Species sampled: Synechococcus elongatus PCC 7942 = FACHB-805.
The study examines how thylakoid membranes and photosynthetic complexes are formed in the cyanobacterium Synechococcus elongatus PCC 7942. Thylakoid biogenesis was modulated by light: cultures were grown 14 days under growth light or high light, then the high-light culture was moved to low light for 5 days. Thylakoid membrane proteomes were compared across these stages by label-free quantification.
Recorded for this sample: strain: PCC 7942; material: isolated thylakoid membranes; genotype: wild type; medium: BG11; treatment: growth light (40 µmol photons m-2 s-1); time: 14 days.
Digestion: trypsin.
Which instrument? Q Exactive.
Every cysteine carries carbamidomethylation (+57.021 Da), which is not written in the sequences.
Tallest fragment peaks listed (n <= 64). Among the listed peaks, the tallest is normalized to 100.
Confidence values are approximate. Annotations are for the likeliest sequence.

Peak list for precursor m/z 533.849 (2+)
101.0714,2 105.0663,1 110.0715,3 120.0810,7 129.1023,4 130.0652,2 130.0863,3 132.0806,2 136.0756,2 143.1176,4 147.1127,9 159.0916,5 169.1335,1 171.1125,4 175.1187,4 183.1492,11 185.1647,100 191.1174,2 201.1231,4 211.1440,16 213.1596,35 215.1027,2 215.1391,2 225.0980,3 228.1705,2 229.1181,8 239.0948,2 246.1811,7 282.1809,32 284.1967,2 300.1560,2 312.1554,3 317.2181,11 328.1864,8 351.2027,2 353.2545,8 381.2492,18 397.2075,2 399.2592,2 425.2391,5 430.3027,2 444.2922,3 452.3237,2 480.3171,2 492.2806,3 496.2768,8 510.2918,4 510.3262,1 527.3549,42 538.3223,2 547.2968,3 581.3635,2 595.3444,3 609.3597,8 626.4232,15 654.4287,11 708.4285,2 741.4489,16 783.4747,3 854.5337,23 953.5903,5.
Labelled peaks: 129.10 y1-H2O, 130.09 y1-NH3, 143.12 AV-CO internal, 147.11 y1, 171.11 AV internal, 183.15 PL-CO internal, 185.16 a2, 201.12 ID-CO internal, 211.14 PL internal, 213.16 b2, 215.10 DV internal, 228.17 y2-H2O, 229.12 ID internal, 246.18 y2, 282.18 PLA internal, 284.20 LAV internal, 312.16 DVP internal, 317.22 y3, 328.19 VID internal, 381.25 VPLA internal, 425.24 IDVP internal, 430.30 y4, 510.33 y5-NH3, 527.35 y5, 626.42 y6, 741.45 y7, 854.53 y8
Likeliest peptide: IVIDVPLAVK
P(correct): 0.99
Also possible: none
Modified residues: none
Explained intensity: 77%
Bonds covered: 8 of 9
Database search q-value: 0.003
Source protein: Photosystem I reaction center subunit III (psaF, P31083)
Peptide ends: one end was not made by the enzyme